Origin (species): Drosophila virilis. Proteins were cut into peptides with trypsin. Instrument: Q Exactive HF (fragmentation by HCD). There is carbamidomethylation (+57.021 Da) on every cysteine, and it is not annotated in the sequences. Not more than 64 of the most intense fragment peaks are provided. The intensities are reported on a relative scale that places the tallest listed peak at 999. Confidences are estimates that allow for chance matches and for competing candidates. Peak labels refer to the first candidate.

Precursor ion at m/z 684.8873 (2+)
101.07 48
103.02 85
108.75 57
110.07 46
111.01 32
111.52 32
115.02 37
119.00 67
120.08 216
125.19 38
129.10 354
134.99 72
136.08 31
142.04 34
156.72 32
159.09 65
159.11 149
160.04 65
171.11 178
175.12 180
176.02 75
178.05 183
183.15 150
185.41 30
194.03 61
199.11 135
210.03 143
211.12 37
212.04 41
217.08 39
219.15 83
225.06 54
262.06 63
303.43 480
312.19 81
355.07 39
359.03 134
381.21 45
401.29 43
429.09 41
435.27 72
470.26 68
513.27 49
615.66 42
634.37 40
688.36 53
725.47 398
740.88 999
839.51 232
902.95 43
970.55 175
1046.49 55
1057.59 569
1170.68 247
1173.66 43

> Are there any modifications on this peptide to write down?
No, nothing to report.

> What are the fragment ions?
101.07 Imm-Q | 171.11 a2 | 175.12 y1 | 199.11 b2 | 312.19 b3 | 381.21 b4-18 | 401.29 y3 | 634.37 y11^2 | 725.47 y6 | 839.51 y7 | 970.55 y8 | 1057.59 y9 | 1170.68 y10

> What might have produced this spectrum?
- TPISMNPQVIIR - 99%

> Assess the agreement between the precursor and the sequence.
The deviation from the calculated m/z of 684.8870 is +0.4 ppm.